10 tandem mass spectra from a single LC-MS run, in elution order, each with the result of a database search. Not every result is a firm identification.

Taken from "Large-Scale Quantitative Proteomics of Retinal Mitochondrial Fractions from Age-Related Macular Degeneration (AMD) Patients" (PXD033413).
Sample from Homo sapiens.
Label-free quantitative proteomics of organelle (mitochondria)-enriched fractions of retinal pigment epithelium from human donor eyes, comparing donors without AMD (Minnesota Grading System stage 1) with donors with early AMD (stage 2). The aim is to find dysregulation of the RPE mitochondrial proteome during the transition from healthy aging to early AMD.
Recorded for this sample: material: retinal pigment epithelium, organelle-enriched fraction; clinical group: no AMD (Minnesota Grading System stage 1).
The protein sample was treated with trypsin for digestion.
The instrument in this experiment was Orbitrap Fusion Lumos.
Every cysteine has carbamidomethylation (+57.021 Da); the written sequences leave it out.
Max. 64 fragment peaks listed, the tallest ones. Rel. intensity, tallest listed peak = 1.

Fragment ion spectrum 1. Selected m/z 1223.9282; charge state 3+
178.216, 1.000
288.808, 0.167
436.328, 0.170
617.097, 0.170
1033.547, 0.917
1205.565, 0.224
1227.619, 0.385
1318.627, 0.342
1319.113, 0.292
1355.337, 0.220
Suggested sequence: TVTDMLMTICARIGITNHDEYSLVRELMEEK selected as M+1 - 60% or another sequence or form - 40%
Interpreted peaks:
1033.547 → y8
1318.627 → b23²⁺

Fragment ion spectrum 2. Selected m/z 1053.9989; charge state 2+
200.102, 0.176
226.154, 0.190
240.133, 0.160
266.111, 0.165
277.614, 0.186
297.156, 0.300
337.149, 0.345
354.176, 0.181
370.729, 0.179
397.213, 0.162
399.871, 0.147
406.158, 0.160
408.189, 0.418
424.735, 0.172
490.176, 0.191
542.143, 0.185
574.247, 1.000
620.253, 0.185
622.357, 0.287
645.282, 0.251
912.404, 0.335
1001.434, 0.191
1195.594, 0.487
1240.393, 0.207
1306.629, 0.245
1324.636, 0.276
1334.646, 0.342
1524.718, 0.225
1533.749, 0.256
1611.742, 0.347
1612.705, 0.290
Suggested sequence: AQGPAASAEEPKPVEAPAANSD - 90%
Modifications: none; Mass error: -1.6 ppm; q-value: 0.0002
Interpreted peaks:
574.247 → y6
1195.594 → y12
408.189 → b5-NH3
1611.742 → y16
337.149 → b4-NH3
912.404 → b10
297.156 → GPAA internal
622.357 → PKPVEA internal
1324.636 → y13
1533.749 → b16
645.282 → y7
1306.629 → y13-H2O
1524.718 → y15
226.154 → PK internal
354.176 → b4
200.102 → b2
240.133 → PAA internal
406.158 → y4

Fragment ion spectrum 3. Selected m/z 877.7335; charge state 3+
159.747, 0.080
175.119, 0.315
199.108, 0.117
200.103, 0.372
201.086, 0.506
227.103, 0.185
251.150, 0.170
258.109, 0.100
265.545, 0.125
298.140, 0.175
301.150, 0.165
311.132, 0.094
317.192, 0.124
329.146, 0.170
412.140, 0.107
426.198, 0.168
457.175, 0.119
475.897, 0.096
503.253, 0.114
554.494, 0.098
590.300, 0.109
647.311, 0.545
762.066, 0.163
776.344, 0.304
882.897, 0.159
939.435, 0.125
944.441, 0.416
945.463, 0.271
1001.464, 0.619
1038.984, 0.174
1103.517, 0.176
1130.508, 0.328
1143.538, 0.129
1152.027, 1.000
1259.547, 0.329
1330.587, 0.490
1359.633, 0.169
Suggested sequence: GAAEPEAQLSN[Ammonia-loss]HLAEEGPAEGSGEAAR - 70% or another sequence or form - 30%
Interpreted peaks:
1152.027 → y23²⁺
1001.464 → y11
647.311 → y7
201.086 → AE internal
1330.587 → y14
944.441 → y10
200.103 → b3
1259.547 → y13
1130.508 → y12
175.119 → y1
776.344 → y8
227.103 → EP internal
1103.517 → y22²⁺
298.140 → AEP internal
1038.984 → y21²⁺
251.150 → HL internal
329.146 → b4
426.198 → b5
301.150 → a4
882.897 → y18²⁺
939.435 → y19²⁺
317.192 → y3
199.108 → EP-CO internal
503.253 → y5
258.109 → AEG internal
311.132 → b4-H2O

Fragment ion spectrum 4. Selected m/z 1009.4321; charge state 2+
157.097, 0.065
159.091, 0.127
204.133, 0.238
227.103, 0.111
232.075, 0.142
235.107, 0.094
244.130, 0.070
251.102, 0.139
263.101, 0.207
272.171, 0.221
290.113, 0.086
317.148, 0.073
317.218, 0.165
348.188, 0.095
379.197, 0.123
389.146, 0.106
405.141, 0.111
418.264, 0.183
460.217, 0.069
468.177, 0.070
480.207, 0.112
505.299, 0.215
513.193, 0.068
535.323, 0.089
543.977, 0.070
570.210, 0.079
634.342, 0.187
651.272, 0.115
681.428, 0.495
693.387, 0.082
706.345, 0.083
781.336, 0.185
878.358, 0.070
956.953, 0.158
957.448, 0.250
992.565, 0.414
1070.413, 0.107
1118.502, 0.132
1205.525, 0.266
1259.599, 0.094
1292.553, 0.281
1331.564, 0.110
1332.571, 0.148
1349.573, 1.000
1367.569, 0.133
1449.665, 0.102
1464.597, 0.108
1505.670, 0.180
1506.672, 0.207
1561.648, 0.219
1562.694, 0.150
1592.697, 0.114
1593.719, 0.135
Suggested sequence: FDYSGVGSSD[Dehydrated]GNSEESTLGK - 55% or FDYSGVGSSDGNS[Dehydrated]EESTLGK - 15% or FDYSGVGSSDGNSE[Dehydrated]ESTLGK - 10% or another sequence or form - 20%
Positional isomers that this scan does not fully resolve.
Interpreted peaks (first sequence):
1349.573 → y14
1292.553 → y13
1205.525 → y12
204.133 → y2
505.299 → y5
263.101 → b2
1506.672 → y16 13C
634.342 → y6
418.264 → y4
1505.670 → y16
317.218 → y3
1332.571 → y14-H2O 13C
251.102 → YS internal
1118.502 → y11
651.272 → b6-H2O
1592.697 → y17
1331.564 → y14-H2O
235.107 → a2
570.210 → b5
244.130 → SGV internal
513.193 → b4
157.097 → GV internal

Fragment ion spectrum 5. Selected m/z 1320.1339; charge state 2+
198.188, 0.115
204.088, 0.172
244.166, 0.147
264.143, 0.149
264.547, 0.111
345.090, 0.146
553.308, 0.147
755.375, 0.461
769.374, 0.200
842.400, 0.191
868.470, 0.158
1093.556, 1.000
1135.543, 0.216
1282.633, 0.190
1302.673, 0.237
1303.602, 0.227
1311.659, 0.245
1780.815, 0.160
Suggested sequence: IYYLAMSGEN[Deamidated]RENTLFYSEIPK - 35% or IYYLAMSGENREN[Deamidated]TLFYSEIPK - 25% or another sequence or form - 40%
Interpreted peaks (first sequence):
755.375 → b6
842.400 → b7
1780.815 → y15-NH3
244.166 → y2
553.308 → b4

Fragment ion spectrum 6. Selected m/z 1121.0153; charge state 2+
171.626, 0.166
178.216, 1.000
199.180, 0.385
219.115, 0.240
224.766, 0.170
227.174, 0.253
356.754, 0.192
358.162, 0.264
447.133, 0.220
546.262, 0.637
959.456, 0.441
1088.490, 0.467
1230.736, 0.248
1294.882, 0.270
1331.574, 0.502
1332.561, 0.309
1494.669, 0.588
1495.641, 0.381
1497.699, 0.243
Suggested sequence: LLIDEYYNEEGLQN[Deamidated]GEGQR - 90%
Modifications: deamidation on N14; Mass error: -3.2 ppm
Interpreted peaks:
546.262 → y5
1331.574 → y12
1088.490 → y10
959.456 → y9
199.180 → a2
358.162 → IDE internal
227.174 → b2

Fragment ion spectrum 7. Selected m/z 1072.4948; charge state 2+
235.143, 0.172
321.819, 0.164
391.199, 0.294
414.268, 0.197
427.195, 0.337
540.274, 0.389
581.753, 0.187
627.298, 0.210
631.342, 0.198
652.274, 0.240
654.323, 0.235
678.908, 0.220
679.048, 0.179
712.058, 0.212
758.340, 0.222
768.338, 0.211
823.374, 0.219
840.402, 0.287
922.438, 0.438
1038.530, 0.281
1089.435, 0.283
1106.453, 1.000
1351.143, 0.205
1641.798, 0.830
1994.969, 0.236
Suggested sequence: PSQNINWVVPEGGGGPAYNGM - 90%
Modifications: none; Mass error: -2.0 ppm; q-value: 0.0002
Interpreted peaks:
1106.453 → y12
922.438 → b8-NH3
540.274 → b5
427.195 → b4
840.402 → b7
1089.435 → y12-NH3
1038.530 → b9
652.274 → y6
1994.969 → b20
654.323 → b6
823.374 → b7-NH3

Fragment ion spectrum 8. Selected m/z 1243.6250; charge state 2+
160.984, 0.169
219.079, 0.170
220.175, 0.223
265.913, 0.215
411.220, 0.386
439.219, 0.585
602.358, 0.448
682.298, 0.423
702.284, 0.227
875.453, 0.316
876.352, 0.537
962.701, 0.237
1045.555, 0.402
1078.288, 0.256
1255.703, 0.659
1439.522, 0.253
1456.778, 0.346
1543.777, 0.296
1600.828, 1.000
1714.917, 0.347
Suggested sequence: GGSSGGEGALIGSGGSPLGLGTDIGGSIR - 90%
Modifications: none; Mass error: -2.2 ppm; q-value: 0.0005
Interpreted peaks:
1600.828 → y18
1255.703 → y13
602.358 → y6
1045.555 → y11
1456.778 → y16
875.453 → y9
1543.777 → y17

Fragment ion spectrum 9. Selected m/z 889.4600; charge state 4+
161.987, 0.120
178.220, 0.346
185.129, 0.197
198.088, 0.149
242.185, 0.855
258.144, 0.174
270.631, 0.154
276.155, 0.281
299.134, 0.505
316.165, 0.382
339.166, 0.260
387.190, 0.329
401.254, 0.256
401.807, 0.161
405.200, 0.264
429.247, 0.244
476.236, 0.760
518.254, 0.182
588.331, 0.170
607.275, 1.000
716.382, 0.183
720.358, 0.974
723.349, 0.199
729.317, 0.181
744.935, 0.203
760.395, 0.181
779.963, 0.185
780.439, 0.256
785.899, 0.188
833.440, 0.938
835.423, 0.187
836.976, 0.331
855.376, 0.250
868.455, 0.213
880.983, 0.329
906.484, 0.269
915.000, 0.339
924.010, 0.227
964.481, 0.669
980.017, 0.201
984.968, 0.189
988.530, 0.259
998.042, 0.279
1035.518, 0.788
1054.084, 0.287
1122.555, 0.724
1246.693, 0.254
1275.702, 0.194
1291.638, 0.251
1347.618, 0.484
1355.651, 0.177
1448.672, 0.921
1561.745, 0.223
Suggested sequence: LKPAFIKPYGTVTAANSSFLTD[Dehydrated]GASAMLIMAEEK - 35% or another sequence or form - 65%
Interpreted peaks:
607.275 → y5
720.358 → y6
833.440 → y7
1448.672 → y14
242.185 → b2
1035.518 → y9
476.236 → y4
1122.555 → y10
964.481 → y8
1347.618 → y13
316.165 → PAF internal
915.000 → b18-H2O²⁺
836.976 → b16²⁺
387.190 → y3-H2O
1054.084 → b20²⁺
276.155 → y2
405.200 → y3
988.530 → b19-H2O²⁺
429.247 → PAFI internal
924.010 → b18²⁺
1561.745 → y15
779.963 → b15²⁺
258.144 → y2-H2O

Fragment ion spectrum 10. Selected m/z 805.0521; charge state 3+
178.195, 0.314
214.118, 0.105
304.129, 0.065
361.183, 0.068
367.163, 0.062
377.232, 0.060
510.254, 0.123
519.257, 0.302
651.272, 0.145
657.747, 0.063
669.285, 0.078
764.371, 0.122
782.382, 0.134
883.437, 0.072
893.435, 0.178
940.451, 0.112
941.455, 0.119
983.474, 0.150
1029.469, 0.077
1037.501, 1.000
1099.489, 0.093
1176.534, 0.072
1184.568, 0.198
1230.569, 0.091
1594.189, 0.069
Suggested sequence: VNFSPPGDTNSLFPGTW[Oxidation]YLER - 35% or another sequence or form - 65%
Interpreted peaks:
1037.501 → y8
519.257 → y8²⁺
1184.568 → y9
983.474 → y17²⁺
782.382 → y5
510.254 → y8-H2O²⁺
764.371 → y5-H2O
941.455 → y7 13C
940.451 → y7
214.118 → b2
1029.469 → b10
883.437 → y6
361.183 → b3
304.129 → TW[Oxidation] internal
367.163 → PPGD internal